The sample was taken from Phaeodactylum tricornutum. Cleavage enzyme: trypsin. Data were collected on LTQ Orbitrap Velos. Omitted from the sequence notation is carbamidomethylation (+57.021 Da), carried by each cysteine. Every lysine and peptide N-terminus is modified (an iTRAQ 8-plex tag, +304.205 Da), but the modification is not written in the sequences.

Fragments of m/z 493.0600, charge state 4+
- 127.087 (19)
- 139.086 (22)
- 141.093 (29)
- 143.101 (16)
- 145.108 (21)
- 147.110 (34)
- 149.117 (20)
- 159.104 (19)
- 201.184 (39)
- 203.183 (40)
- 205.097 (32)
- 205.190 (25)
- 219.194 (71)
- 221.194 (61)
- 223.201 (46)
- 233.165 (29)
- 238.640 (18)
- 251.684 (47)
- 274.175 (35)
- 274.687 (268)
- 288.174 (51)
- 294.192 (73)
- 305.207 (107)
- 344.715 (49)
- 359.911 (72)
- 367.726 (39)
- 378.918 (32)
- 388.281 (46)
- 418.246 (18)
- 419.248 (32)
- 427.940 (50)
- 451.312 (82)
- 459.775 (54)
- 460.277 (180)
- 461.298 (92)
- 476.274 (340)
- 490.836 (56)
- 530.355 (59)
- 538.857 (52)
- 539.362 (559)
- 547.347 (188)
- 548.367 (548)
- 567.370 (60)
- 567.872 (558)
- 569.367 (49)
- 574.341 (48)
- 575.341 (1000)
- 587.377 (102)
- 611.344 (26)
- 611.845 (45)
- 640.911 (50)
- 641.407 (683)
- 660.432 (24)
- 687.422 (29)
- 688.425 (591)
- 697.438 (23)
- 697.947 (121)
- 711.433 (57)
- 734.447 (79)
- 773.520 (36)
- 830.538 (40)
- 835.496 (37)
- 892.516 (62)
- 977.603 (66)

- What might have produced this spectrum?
  GGGVIFGPKPK, probability 99%

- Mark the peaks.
  575.341 [b4+]; 641.407 [y6++]; 688.425 [b5+]; 539.362 [y4++]; 567.872 [y5++]; 548.367 [y2+]; 476.274 [b3+]; 274.687 [y2++]; 547.347 [a4+]; 697.947 [y7++]; 587.377 [GPK internal]; 451.312 [y1+]; 734.447 [FGPK internal]; 359.911 [y4+++]; 892.516 [b7+]; 530.355 [y2-H2O+]; 711.433 [b9++]; 490.836 [y3++]; 427.940 [y6+++]; 835.496 [b6+]; 205.097 [FG internal]; 378.918 [y5+++]; 419.248 [b2+]; 660.432 [a5+]

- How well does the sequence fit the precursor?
  Expected m/z 493.0645; deviation -9.1 ppm.

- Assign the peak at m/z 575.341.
  m/z 575.341 is due to b4+, that is, the first 4 residues (GGGV), charge 1+.

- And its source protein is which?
  Large ribosomal subunit protein uL4c (rpl4, A0T0H9), residues 90 to 100.